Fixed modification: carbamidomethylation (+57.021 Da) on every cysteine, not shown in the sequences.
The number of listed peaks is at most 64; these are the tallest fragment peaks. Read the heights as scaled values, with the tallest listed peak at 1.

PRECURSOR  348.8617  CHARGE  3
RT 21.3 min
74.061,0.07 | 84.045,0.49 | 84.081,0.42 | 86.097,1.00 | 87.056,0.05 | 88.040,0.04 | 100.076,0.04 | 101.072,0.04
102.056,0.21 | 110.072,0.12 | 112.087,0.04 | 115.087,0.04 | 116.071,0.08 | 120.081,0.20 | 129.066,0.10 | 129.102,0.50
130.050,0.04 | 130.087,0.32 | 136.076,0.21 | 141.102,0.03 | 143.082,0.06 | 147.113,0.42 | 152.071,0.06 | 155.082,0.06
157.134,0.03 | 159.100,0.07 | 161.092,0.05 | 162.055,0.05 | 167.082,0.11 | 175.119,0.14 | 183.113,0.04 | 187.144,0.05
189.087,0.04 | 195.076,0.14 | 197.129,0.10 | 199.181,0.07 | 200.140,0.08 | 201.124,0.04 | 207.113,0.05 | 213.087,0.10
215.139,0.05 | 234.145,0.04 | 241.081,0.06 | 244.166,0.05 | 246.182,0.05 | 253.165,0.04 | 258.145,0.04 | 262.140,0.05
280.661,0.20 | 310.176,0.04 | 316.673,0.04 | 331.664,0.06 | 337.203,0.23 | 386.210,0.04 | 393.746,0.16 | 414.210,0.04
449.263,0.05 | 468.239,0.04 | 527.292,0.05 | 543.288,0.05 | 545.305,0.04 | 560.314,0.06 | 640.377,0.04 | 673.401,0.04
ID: EELIRQEK (95%)
Mods: none
Formula: C44H77N13O16
Calculated mass: 1043.5611 Da
Precursor mass error: +2.1 ppm
Backbone bonds with an ion: 4 of 7
From protein: Spectrin beta chain (unc-70, E0AHA7)
Protein positions: 467-474
Observed mass: 1043.563 Da
Residues the ladder does not order: R5-E7
Fragment matches: y1^2+ at 74.06, Imm-E-H2O at 84.05, Imm-K-NH3 at 84.08, Imm-L/I at 86.10, Imm-Q at 101.07, a1 at 102.06, Imm-R-NH3 at 112.09, y1-H2O at 129.10, y1-NH3 at 130.09, y1 at 147.11, b2-H2O at 241.08, y2-H2O at 258.15, y4^2+ at 280.66, y5^2+ at 337.20, y6^2+ at 393.75, internal RQE at 414.21, y7-H2O^2+ at 449.26, internal IRQE at 527.29, y4-NH3 at 543.29, y4 at 560.31, y5 at 673.40

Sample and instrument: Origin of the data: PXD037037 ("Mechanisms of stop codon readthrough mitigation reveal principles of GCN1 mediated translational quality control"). The study's record names Caenorhabditis elegans and Homo sapiens. Protease: trypsin. MS instrument: Q Exactive HF | fragmentation: HCD.